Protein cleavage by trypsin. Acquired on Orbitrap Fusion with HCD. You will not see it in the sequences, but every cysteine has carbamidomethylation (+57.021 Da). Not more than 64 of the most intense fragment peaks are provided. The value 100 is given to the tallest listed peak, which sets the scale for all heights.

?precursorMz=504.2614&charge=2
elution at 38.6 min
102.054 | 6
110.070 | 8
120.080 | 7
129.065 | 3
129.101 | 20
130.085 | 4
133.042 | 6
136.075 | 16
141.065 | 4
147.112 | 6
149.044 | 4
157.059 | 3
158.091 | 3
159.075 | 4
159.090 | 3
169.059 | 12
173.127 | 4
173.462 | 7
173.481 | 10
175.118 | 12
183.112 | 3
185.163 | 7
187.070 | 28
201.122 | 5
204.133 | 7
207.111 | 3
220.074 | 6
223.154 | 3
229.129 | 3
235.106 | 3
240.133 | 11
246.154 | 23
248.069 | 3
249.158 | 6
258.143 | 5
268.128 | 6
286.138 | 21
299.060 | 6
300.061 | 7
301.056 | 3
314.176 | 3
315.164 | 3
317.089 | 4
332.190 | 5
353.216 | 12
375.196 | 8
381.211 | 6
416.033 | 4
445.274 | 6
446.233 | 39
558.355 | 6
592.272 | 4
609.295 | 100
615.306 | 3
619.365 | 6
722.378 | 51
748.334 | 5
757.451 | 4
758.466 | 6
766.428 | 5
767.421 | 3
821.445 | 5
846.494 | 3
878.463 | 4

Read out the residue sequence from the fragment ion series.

Precursor record: m/z 504.2614 | charge 2+ | neutral mass 1006.508 Da.

The y ions, taken from the C-terminus, build up from water plus a proton (19.018):
y1 175.118: +156.100 = R
y2 246.154: +71.036 = A
y3 375.196: +129.042 = E
y4 446.233: +71.037 = A
y5 609.295: +163.062 = Y
y6 722.378: +113.083 = L/I
y7 821.445: +99.067 = V
y8 878.463: +57.018 = G
Step from the final y ion to the whole peptide (MH+): 129.05 = E

b fragments, read from the N-terminus, starting with one proton (1.007):
b? 187.070: +186.063 = a gap (could be W, or A + D, or E + G, in either order)
b? 286.138: +99.068 = V

Peptide: EGVIYAEAR | calculated mass: 1006.508 Da. Telling L from I takes more than these masses.

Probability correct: 0.99
Peak identities:
ion	m/z
a1	102.054
imm Y	136.075
y1-17	158.091
a2	159.075
b2-18	169.059
y1	175.118
b2	187.070
int YA-28	207.111
y2-17	229.129
int YA	235.106
y2	246.154
a3	258.143
b3-18	268.128
b3	286.138
y3	375.196
b4-18	381.211
y4	446.233
y5-17	592.272
y5	609.295
b6-18	615.306
y6	722.378
y7	821.445
y8	878.463
Likely also present: CSSILIQGK [z=2] - y1 147.112, y2 204.133, b2 248.069, y3 332.190, y4 445.274, y5 558.355, y7 758.466